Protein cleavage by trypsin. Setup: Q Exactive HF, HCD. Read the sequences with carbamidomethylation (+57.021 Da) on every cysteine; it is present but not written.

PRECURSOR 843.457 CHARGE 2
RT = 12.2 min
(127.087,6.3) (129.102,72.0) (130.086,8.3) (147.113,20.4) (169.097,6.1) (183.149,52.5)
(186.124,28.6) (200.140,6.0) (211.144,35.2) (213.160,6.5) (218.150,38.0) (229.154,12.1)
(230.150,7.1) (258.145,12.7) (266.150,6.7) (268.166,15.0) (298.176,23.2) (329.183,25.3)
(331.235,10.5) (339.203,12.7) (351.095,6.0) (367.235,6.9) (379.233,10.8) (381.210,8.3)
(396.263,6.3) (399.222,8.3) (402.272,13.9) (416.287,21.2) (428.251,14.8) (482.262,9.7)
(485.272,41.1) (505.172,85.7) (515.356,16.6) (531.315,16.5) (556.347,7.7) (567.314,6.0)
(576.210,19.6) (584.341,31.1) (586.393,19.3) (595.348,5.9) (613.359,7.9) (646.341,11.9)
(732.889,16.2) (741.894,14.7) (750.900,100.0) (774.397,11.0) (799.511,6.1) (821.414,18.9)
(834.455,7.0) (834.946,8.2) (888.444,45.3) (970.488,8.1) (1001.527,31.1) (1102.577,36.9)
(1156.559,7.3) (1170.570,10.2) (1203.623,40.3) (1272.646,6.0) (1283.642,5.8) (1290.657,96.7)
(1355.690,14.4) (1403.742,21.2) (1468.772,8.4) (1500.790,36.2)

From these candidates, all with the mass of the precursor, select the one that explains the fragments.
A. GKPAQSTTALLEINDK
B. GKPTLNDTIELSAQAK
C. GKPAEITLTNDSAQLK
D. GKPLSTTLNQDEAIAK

Choice D (GKPLSTTLNQDEAIAK). Match counts for b and y ions: 5 for A, 7 for B, 5 for C and 20 for D.

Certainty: 0.99
What each peak is: 129.10 = y1-H2O; 130.09 = y1-NH3; 147.11 = y1; 169.10 = b2-NH3; 183.15 = int PL-CO; 186.12 = b2; 200.14 = y2-H2O; 211.14 = int PL; 218.15 = y2; 266.15 = b3-NH3; 298.18 = int PLS; 329.18 = int TLN; 331.24 = y3; 379.23 = b4-NH3; 396.26 = b4; 399.22 = int PLST; 402.27 = y4; 531.32 = y5; 556.35 = a6; 567.31 = b6-NH3; 584.34 = b6; 613.36 = int PLSTTL; 646.34 = y6; 741.89 = y14-H2O²⁺; 750.90 = y14²⁺; 774.40 = y7; 834.46 = p-H2O²⁺; 834.95 = p-NH3²⁺; 888.44 = y8; 1001.53 = y9; 1102.58 = y10; 1203.62 = y11; 1272.65 = y12-H2O; 1290.66 = y12; 1355.69 = b13; 1403.74 = y13; 1468.77 = b14; 1500.79 = y14